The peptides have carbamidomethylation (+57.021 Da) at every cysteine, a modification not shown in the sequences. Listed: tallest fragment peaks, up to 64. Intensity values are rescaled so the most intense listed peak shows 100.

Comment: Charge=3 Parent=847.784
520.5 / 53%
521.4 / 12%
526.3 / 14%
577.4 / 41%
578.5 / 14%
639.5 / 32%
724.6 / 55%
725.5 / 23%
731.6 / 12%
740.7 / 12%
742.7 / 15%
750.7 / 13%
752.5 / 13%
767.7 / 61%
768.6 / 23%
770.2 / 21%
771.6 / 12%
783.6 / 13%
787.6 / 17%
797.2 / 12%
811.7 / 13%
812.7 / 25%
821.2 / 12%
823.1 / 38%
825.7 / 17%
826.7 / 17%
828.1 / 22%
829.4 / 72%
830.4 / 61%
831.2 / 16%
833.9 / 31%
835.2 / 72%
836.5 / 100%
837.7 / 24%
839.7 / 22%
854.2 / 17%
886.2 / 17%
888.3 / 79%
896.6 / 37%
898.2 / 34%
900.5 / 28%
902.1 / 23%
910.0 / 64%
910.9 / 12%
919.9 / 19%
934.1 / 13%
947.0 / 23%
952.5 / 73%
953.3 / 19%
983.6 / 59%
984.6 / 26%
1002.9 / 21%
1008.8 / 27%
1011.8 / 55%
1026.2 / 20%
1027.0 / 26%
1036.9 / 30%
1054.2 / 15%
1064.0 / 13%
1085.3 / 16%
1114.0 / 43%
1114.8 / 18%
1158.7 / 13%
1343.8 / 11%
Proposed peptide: SEVPIIQPGQLADADGLIFGFPTR - 0.90
Modified residues: none | Chemical formula: C116H181N29O35 | Share of listed intensity explained: 34% | Bond coverage: 10 of 23 | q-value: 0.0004 | Species: Selaginella moellendorffii
Explained peaks:
y4 520.5
y4 M+1 521.4
b5 526.3
y5 577.4
y5 M+1 578.5
b6 639.5
y6 724.6
y6 M+1 725.5
b7 767.7
b7 M+1 768.6
b16-H2O++ 787.6
y7 837.7
y16++ 839.7
y17++ 888.3
b20-H2O++ 1002.9
y19++ 1008.8
b20++ 1011.8
b21++ 1085.3
y21++ 1114.0

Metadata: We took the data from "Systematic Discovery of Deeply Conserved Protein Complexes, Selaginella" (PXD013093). The specimen is from Selaginella moellendorffii. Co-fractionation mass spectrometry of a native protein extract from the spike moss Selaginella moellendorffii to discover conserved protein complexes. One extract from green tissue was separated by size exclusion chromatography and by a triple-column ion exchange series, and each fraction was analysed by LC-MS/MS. Conditions of this sample: run type: fraction series; material: green tissue; extract: native protein extract, size exclusion chromatography; fraction: SEC fraction 33. The sample was digested using trypsin. Spectrometer: Orbitrap Fusion Lumos. The fragment scans are low resolution (about ±0.5 m/z).